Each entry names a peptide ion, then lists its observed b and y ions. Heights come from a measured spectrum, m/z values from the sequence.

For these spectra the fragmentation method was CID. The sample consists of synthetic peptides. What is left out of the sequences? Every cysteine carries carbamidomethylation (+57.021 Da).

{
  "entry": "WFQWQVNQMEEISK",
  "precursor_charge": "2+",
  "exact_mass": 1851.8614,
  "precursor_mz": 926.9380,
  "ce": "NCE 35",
  "mz_values": [334.155, 347.229, 462.214, 476.271, 539.266, 603.295, 605.314, 648.293, 696.335, 736.355, 760.364, 776.352, 833.898, 864.413, 875.420, 978.456, 989.463, 1077.525, 1117.521, 1205.583, 1248.562, 1377.604, 1391.662, 1506.647, 1519.721, 1619.731, 1706.763],
  "intensity_values": [51, 92, 296, 82, 41, 82, 184, 214, 133, 214, 245, 224, 122, 245, 367, 999, 71, 571, 82, 500, 82, 143, 632, 71, 194, 163, 71],
  "ion": ["b2", "y3", "b3", "y4", "y9 2+", "y10 2+", "y5", "b4", "y11 2+", "y6", "y12 2+", "b5", "y13 2+", "y7", "b6", "y8", "b7", "y9", "b8", "y10", "b9", "b10", "y11", "b11", "y12", "b12", "b13"]
}

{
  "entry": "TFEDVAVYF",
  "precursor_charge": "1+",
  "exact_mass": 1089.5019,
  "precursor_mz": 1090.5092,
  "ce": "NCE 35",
  "mz_values": [378.166, 428.218, 493.193, 592.261, 598.324, 663.298, 762.367, 842.393, 925.430],
  "intensity_values": [10, 10, 100, 70, 20, 310, 909, 20, 999],
  "ion": ["b3", "y3", "b4", "b5", "y5", "b6", "b7", "y7", "b8"]
}

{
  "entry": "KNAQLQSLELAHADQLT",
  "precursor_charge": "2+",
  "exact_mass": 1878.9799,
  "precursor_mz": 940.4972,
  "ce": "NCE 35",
  "mz_values": [361.208, 547.272, 555.325, 555.793, 667.365, 683.383, 684.331, 702.883, 719.880, 755.368, 760.397, 770.416, 819.428, 824.426, 868.452, 876.450, 880.968, 883.500, 997.495, 1012.542, 1110.579, 1125.626, 1196.663, 1197.611, 1325.670, 1333.722, 1404.759, 1438.754, 1519.786, 1566.812, 1637.849, 1751.892],
  "intensity_values": [10, 10, 40, 20, 40, 80, 180, 100, 10, 130, 170, 30, 10, 370, 120, 50, 999, 90, 80, 90, 60, 120, 220, 180, 40, 110, 50, 60, 90, 20, 30, 20],
  "ion": ["y3", "y5", "b5", "y10 2+", "b12 2+", "b6", "y6", "b13 2+", "y13 2+", "y7", "b14 2+", "b7", "y15 2+", "b15 2+", "y8", "y16 2+", "b16 2+", "b8", "y9", "b9", "y10", "b10", "b11", "y11", "y12", "b12", "b13", "y13", "b14", "y14", "y15", "y16"]
}

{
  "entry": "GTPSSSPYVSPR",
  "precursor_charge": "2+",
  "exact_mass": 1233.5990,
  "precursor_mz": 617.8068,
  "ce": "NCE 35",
  "mz_values": [359.204, 430.193, 517.225, 538.772, 718.388, 805.420, 876.410, 892.452, 1076.537],
  "intensity_values": [70, 10, 20, 999, 90, 50, 40, 20, 10],
  "ion": ["y3", "b5", "b6", "y10 2+", "y6", "y7", "b9", "y8", "y10"]
}